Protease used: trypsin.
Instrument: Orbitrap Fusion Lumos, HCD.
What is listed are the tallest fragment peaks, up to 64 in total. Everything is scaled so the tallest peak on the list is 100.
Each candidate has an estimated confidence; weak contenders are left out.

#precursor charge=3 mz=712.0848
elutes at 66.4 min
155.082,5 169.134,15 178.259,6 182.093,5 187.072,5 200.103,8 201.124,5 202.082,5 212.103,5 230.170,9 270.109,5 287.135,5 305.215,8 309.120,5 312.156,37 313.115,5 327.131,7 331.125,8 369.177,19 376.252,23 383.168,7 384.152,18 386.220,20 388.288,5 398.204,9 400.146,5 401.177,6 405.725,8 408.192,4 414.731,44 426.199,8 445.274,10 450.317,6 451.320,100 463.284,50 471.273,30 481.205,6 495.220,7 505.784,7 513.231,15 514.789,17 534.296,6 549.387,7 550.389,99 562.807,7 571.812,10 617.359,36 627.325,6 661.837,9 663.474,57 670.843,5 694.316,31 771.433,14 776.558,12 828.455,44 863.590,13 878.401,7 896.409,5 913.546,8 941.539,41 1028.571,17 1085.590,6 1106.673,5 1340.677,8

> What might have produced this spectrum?
[TMTpro]-ASPGPGGLSGGESLLVK[TMTpro]
Conf.: 99%

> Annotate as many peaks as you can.
internal PG = 155.082, internal GE = 187.072, internal LS = 201.124, internal SGG = 202.082, internal GPG = 212.103, intact tag = 305.215, internal SGGE = 331.125, b1 = 376.252, b2-H2O = 445.274, y1 = 451.320, b2 = 463.284, y2 = 550.389, b4 = 617.359, y3 = 663.474, b6 = 771.433, y4 = 776.558, b7 = 828.455, y5 = 863.590, a8 = 913.546, b8 = 941.539, b9 = 1028.571, b10 = 1085.590, y8 = 1106.673, b13-H2O = 1340.677

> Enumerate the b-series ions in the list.
b1, b2, b4, b6, b7, b8, b9 and b10.

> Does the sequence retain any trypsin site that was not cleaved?
None were missed.